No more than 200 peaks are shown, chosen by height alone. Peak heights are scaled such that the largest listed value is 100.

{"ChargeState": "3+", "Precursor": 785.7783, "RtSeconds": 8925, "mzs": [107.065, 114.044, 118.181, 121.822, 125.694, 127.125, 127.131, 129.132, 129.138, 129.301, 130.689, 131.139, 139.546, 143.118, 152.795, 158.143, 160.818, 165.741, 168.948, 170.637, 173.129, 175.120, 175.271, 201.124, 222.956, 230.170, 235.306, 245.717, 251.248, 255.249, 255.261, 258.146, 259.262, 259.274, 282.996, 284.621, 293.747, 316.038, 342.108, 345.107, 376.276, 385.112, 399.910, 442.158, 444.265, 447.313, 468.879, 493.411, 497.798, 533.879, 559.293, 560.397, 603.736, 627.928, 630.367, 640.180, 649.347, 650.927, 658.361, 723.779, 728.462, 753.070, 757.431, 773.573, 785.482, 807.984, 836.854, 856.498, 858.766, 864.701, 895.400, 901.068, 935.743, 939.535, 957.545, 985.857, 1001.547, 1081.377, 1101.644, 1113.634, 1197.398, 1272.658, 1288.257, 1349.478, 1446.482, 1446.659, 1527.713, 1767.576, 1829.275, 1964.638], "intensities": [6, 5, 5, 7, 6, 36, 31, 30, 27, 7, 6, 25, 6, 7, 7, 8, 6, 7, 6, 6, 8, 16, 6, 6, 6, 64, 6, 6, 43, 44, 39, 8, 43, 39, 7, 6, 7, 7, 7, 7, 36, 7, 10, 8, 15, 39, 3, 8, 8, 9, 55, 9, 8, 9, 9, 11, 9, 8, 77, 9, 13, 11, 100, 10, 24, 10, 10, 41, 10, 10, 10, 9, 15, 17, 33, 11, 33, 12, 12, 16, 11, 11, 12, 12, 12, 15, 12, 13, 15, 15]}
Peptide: (+229.16)-VDDVVVTVGLQPNDDIAK(+229.16) (almost certain)
Modifications: a TMT 6/10/11-plex tag on the N-terminus and a TMT 6/10/11-plex tag on K18
Chemical formula: C98[13C]8H177N23[15N]2O34
Calculated monoisotopic mass: 2354.3099 Da
Precursor mass error: +1.4 ppm
Source protein: Programmed cell death 8 (Apoptosis-inducing factor) (MGAL_10B067766, A0A8B6CT11)
Protein positions: 80-97
Taxon: Mytilus galloprovincialis
Residues whose order the peaks leave open: V1-D2, V8-G9, L10-Q11, P12-D15
Labelled peaks: 376.276 -> y1+ | 447.313 -> y2+ | 560.397 -> y3+ | 1001.547 -> y7+ | 444.265 -> b2+ | 559.293 -> b3+ | 658.361 -> b4+ | 757.431 -> b5+ | 856.498 -> b6+ | 957.545 -> b7+ | 1113.634 -> b9+ | 939.535 -> b7-H2O+ | 630.367 -> a4+ | 258.146 -> internal TVG | 442.158 -> internal PNDD | 230.170 -> intact tag | 127.125 -> reporter ion | 127.131 -> reporter ion | 129.132 -> reporter ion | 129.138 -> reporter ion | 131.139 -> reporter ion

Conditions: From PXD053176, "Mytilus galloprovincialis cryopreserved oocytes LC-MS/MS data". Organism: Mytilus galloprovincialis. Conditions of this sample: material: oocytes; multiplexed conditions: seawater control, DMSO 1.5 M, ethylene glycol 1.5 M, each cryoprotectant with flash freezing or monitored slow freezing; fraction: 4. Digest: trypsin. Mass spectrometer: LTQ Orbitrap Elite.